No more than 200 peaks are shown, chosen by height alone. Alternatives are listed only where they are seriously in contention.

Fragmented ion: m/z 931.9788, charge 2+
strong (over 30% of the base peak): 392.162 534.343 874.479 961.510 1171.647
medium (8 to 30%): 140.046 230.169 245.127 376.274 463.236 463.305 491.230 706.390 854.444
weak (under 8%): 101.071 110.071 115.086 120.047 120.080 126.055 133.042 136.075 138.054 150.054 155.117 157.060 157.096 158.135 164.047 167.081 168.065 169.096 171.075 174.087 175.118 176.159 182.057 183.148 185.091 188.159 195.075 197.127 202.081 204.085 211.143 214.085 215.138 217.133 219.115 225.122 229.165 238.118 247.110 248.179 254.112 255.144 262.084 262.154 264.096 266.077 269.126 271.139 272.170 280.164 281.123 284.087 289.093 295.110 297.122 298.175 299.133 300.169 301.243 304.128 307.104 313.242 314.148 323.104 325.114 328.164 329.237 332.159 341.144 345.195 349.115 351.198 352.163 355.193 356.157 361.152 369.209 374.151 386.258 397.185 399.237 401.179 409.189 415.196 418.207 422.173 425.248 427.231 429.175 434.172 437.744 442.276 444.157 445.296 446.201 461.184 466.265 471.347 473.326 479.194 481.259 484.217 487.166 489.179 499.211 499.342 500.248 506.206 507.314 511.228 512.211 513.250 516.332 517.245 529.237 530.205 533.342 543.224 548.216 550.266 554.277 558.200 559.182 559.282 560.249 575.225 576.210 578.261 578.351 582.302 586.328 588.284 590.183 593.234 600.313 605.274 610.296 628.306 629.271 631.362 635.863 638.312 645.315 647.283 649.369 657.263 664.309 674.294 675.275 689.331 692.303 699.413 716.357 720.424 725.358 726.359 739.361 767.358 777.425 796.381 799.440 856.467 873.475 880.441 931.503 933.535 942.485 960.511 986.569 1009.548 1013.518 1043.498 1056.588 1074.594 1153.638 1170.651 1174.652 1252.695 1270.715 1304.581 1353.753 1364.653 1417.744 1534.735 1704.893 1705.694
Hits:
1. NSPFM(ox)VPISPAGDASK(tmt): 99%
Calculated monoisotopic mass: 1861.9447 Da
Intensity explained: 68%
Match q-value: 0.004
Source protein: Calponin-homology (CH) domain-containing protein (NEMVEDRAFT_v1g239614, A7RNL3)
Neutral mass: 1861.943 Da
Interpreted peaks: 376.274 (y1) | 463.305 (y2) | 534.343 (y3) | 649.369 (y4) | 706.390 (y5) | 777.425 (y6) | 874.479 (y7) | 961.510 (y8) | 481.259 (y8++) | 1074.594 (y9) | 1171.647 (y10) | 586.328 (y10++) | 1270.715 (y11) | 635.863 (y11++) | 1417.744 (y12) | 202.081 (b2) | 299.133 (b3) | 446.201 (b4) | 593.234 (b5) | 692.303 (b6) | 445.296 (y2-H2O) | 516.332 (y3-H2O) | 631.362 (y4-H2O) | 856.467 (y7-H2O) | 1056.588 (y9-H2O) | 1153.638 (y10-H2O) | 1252.695 (y11-H2O) | 1353.753 (y12-CH4SO) | 281.123 (b3-H2O) | 429.175 (b4-NH3) | 529.237 (b5-CH4SO) | 575.225 (b5-H2O) | 576.210 (b5-NH3) | 628.306 (b6-CH4SO) | 674.294 (b6-H2O) | 675.275 (b6-NH3) | 725.358 (b7-CH4SO) | 174.087 (a2) | 271.139 (a3) | 418.207 (a4) | 664.309 (a6) | 157.096 (int. SP-CO) | 167.081 (int. SP-H2O) | 169.096 (int. PA) | 183.148 (int. PI-CO) | 185.091 (int. SP) | 197.127 (int. VP) | 211.143 (int. PI) | 217.133 (int. PF-CO) | 219.115 (int. M(ox)V-CO) | 245.127 (int. PF) | 247.110 (int. M(ox)V) | 280.164 (int. PIS-H2O) | 295.110 (int. FM(ox)) | 298.175 (int. PIS) | 314.148 (int. SPF-H2O) | 332.159 (int. SPF) | 341.144 (int. PAGD) | 369.209 (int. ISPA) | 392.162 (int. PFM(ox)) | 466.265 (int. PISPA) | 479.194 (int. SPFM(ox)) | 491.230 (int. PFM(ox)V) | 499.211 (int. PAGDAS) | 588.284 (int. PFM(ox)VP) | 120.080 (imm. F) | 230.169 (intact tag)

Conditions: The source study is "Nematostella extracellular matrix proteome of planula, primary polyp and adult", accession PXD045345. The sample derives from Nematostella vectensis. Proteolytic enzyme: trypsin. Mass spectrometer: Q Exactive.